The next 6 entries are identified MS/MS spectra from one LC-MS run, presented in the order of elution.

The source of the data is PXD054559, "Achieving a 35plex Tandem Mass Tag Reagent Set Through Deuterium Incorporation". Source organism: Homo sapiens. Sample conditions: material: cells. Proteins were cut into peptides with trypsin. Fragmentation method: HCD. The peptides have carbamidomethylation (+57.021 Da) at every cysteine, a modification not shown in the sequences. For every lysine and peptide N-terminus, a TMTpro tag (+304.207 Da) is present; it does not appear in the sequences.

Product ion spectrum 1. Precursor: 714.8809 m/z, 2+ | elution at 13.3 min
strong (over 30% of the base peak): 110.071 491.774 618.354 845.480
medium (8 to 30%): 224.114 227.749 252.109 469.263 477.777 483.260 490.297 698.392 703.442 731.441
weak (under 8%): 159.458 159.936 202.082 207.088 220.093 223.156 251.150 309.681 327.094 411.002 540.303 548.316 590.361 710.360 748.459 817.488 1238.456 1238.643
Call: ANQINHINSN [almost certain, 99%]
Modifications: only the fixed ones
Chemical formula: C53[13C]7H98N18[15N]2O20
Calculated mass: 1427.7442 Da
Explained intensity: 78%
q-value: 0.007
Organism: Homo sapiens
Order taken from the database: A1-N2, S9-N10
Fragment matches: 110.071 = imm. H, 202.082 = y(2)-H2O, 220.093 = y(2), 223.156 = HI-CO internal, 224.114 = NH-CO internal, 251.150 = HI internal, 252.109 = NH internal, 483.260 = b(6)-NH3++, 490.297 = b(2), 491.774 = b(6)++, 548.316 = b(7)++, 590.361 = a(3), 618.354 = b(3), 703.442 = a(4), 731.441 = b(4), 817.488 = a(5), 845.480 = b(5)

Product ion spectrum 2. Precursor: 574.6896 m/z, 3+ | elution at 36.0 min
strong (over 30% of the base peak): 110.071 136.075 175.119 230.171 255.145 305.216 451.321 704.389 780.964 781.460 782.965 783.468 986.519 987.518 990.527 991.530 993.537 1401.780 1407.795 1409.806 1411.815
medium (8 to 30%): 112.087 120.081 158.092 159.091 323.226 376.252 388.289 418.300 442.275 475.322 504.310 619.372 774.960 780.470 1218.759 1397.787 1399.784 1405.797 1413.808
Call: AQAELNALKR [highly likely, 90%]
Modifications: only the fixed ones
Chemical formula: C63[13C]14H134N18[15N]4O21
Calculated mass: 1721.0445 Da
Explained intensity: 15%
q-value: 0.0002
Organism: Homo sapiens
Order taken from the database: A3-E4, L5-K9
Fragment matches: 112.087 = imm. R-NH3, 158.092 = y(1)-NH3, 175.119 = y(1), 305.216 = intact tag, 376.252 = b(1), 504.310 = b(2), 704.389 = b(4), 1218.759 = y(8)

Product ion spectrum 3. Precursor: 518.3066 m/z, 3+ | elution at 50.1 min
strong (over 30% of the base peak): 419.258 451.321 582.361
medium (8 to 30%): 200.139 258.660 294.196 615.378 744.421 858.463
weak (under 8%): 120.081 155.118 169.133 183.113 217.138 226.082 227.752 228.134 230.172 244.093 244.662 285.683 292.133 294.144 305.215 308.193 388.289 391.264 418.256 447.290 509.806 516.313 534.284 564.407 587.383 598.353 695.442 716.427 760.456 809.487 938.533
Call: NPVENIMK [almost certain, 99%]
Modifications: only the fixed ones
Chemical formula: C56[13C]14H119N13[15N]4O19S
Calculated mass: 1551.8940 Da
Explained intensity: 76%
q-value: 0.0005
Organism: Homo sapiens
Order taken from the database: none
Fragment matches: 200.139 = NI-CO internal, 226.082 = EN-H2O internal, 228.134 = NI internal, 244.093 = EN internal, 305.215 = intact tag, 391.264 = a(1), 419.258 = b(1), 451.321 = y(1), 516.313 = b(2), 582.361 = y(2), 587.383 = a(3), 598.353 = b(3)-NH3, 615.378 = b(3), 695.442 = y(3), 716.427 = a(4), 744.421 = b(4), 809.487 = y(4), 858.463 = b(5), 938.533 = y(5)

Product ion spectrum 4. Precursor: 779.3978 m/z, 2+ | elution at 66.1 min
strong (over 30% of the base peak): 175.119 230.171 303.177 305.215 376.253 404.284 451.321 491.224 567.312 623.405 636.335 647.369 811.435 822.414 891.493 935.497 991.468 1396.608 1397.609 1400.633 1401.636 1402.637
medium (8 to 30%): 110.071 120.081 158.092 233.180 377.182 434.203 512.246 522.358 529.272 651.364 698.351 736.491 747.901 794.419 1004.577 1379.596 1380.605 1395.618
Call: FDMLMSPEGAR [highly likely, 90%]
Modifications: only the fixed ones
Chemical formula: C61[13C]7H109N15[15N]2O20S2
Calculated mass: 1556.7652 Da
Explained intensity: 26%
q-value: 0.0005
Organism: Homo sapiens
Order taken from the database: F1-D2, M5-S6, P7-E8, G9-A10
Fragment matches: 120.081 = imm. F, 158.092 = y(1)-NH3, 175.119 = y(1), 303.177 = y(3), 305.215 = intact tag, 512.246 = y(5)-NH3, 529.272 = y(5), 567.312 = b(2), 698.351 = b(3), 811.435 = b(4), 991.468 = y(9)

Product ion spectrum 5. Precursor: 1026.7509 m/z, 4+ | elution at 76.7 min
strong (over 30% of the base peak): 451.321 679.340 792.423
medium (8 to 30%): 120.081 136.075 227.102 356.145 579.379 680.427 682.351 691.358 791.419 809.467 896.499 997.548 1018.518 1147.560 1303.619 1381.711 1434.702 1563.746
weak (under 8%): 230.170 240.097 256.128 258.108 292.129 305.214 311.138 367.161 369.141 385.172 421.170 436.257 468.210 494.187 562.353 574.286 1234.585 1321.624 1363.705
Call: MQDLPEESSLEYQQEYFVTTPGTETSETQK [almost certain, 99%]
Modifications: only the fixed ones
Chemical formula: C166[13C]14H277N37[15N]4O65S
Calculated mass: 4102.9702 Da
Explained intensity: 92%
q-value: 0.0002
Organism: Homo sapiens
Order taken from the database: Q2-D3, P5-E6, Y12-T20, P21-E24
Fragment matches: 120.081 = imm. F, 136.075 = imm. Y, 227.102 = PE internal, 240.097 = QE-H2O internal, 256.128 = TPG internal, 258.108 = QE internal, 292.129 = YQ internal, 305.214 = intact tag, 311.138 = YF internal, 356.145 = PEE internal, 385.172 = PGTE internal, 421.170 = EYQ internal, 436.257 = b(1), 451.321 = y(1), 562.353 = y(2)-NH3, 579.379 = y(2), 679.340 = b(3), 680.427 = y(3), 682.351 = y(10)-H2O++, 691.358 = y(10)++, 792.423 = b(4), 809.467 = y(4), 896.499 = y(5), 997.548 = y(6), 1018.518 = b(6), 1147.560 = b(7), 1234.585 = b(8), 1303.619 = b(9)-H2O, 1321.624 = b(9), 1363.705 = y(10)-H2O, 1381.711 = y(10), 1434.702 = b(10), 1563.746 = b(11)

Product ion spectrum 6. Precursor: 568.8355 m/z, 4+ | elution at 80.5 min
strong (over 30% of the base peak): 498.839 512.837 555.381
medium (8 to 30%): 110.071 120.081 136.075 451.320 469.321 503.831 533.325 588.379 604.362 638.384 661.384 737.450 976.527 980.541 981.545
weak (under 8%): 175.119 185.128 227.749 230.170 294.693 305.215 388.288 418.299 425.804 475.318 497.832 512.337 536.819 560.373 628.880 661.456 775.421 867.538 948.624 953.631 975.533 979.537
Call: LDAGNQLALIEELHK [almost certain, 99%]
Modifications: only the fixed ones
Chemical formula: C89[13C]14H172N22[15N]4O30
Calculated mass: 2271.3084 Da
Explained intensity: 23%
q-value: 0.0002
Organism: Homo sapiens
Order taken from the database: Q6-L7, A8-L9, I10-L13
Fragment matches: 110.071 = imm. H, 294.693 = y(2)++, 305.215 = intact tag, 418.299 = b(1), 451.320 = y(1), 533.325 = b(2), 536.819 = y(6)++, 588.379 = y(2), 604.362 = b(3), 628.880 = y(8)++, 661.384 = b(4), 775.421 = b(5)